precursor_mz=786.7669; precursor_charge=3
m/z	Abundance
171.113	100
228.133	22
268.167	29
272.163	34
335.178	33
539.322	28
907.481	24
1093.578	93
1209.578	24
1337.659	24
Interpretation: GITPGIATVLVGADPASQLYVGMK (confidence 0.60); else something unlisted (confidence 0.40)
Identified fragments: b2 at 171.113, internal PGI at 268.167, b3 at 272.163, y3 at 335.178, b6 at 539.322, y8-H2O at 907.481, y10 at 1093.578

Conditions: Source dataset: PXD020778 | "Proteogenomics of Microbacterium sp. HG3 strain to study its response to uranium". The sample was sourced from Microbacterium sp. Sample conditions: strain: HG3. The digest was prepared with trypsin. Tandem mass spectra were obtained on Q Exactive HF.